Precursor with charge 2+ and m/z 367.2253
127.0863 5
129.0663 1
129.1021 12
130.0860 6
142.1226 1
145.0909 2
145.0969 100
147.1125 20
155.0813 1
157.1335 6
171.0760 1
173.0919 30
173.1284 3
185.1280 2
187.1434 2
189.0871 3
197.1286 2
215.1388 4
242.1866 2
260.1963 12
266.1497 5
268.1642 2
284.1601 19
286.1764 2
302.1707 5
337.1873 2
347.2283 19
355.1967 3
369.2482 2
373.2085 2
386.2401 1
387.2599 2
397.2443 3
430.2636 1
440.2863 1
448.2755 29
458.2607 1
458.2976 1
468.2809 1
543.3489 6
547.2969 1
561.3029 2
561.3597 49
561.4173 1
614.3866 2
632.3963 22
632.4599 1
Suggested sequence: TALTSLK [secure, 99%]
Modified residues: none
Share of listed intensity explained: 90%
Backbone bonds with an ion: 6 of 6
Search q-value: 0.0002
Source protein: non-specific serine/threonine protein kinase (AXG93_1712s1300, A0A176W0C2)
Protein's organism: Marchantia polymorpha
Measured neutral mass: 732.436 Da
Marked peaks:
127.0863 5 unassigned
129.0663 1 unassigned
129.1021 12 y1-18
130.0860 6 y1-17
142.1226 1 unassigned
145.0909 2 unassigned
145.0969 100 a2
147.1125 20 y1
155.0813 1 b2-18
157.1335 6 int. AL-28
171.0760 1 int. TS-18
173.0919 30 b2
173.1284 3 unassigned
185.1280 2 int. AL
187.1434 2 int. LT-28
189.0871 3 int. TS
197.1286 2 int. LT-18
215.1388 4 int. LT
242.1866 2 y2-18
260.1963 12 y2
266.1497 5 unassigned
268.1642 2 b3-18
284.1601 19 int. LTS-18
286.1764 2 b3
302.1707 5 int. LTS
337.1873 2 unassigned
347.2283 19 y3
355.1967 3 unassigned
369.2482 2 unassigned
373.2085 2 int. ALTS
386.2401 1 unassigned
387.2599 2 unassigned
397.2443 3 unassigned
430.2636 1 y4-18
440.2863 1 unassigned
448.2755 29 y4
458.2607 1 unassigned
458.2976 1 unassigned
468.2809 1 unassigned
543.3489 6 y5-18
547.2969 1 unassigned
561.3029 2 unassigned
561.3597 49 y5
561.4173 1 unassigned
614.3866 2 y6-18
632.3963 22 y6
632.4599 1 unassigned

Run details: Source species: Marchantia polymorpha. The peptides come from proteins digested with trypsin. Mass spectrometer: Orbitrap Exploris 480. Fragmentation method: HCD.